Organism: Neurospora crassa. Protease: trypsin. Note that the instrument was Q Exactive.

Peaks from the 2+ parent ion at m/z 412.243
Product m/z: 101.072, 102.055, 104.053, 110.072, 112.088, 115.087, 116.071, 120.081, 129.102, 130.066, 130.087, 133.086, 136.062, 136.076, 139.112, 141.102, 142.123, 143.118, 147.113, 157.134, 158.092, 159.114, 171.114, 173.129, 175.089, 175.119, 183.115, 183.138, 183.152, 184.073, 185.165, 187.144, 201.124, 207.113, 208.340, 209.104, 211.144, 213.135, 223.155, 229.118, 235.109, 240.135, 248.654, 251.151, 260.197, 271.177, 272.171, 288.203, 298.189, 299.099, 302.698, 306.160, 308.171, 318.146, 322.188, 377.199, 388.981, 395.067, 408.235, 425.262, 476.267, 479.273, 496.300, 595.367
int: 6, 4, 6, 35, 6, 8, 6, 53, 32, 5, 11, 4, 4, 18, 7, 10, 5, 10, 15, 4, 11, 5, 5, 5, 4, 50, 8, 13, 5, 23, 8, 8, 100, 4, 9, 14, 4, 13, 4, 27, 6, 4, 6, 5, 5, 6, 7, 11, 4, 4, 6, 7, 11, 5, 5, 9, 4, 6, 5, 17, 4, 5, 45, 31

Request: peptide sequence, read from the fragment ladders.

The neutral mass of the precursor (m/z 412.243, 2+) is 822.471 Da.

y ladder from the C-terminus, baseline water + proton = 19.018:
y1 175.119: +156.101 = R
y2 288.203: +113.084 = L/I
y3 425.262: +137.059 = H
y4 496.300: +71.038 = A
y5 595.367: +99.067 = V
From the final y ion to the whole peptide (MH+): 228.11 = a gap consistent with D + L/I, or E + V, or M + P

Partial sequence: (228.11 Da)VAHLR. Read L as L or I.

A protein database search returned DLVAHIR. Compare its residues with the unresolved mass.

228.11 = DL (calculated 228.111)
Its calculated mass is 822.471 Da, and the precursor gives 822.471.

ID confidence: 98%
Fragment assignments: 175.119 = y1 | 288.203 = y2 | 425.262 = y3 | 496.300 = y4 | 248.654 = y4(2+) | 595.367 = y5 | 298.189 = y5(2+) | 229.118 = b2 | 158.092 = y1-17 | 271.177 = y2-17 | 408.235 = y3-17 | 479.273 = y4-17 | 201.124 = a2 | 143.118 = VA-28 internal | 171.114 = VA internal | 209.104 = AH internal | 223.155 = HI-28 internal | 251.151 = HI internal | 308.171 = VAH internal | 322.188 = AHI internal | 110.072 = immonium H | 112.088 = immonium R-17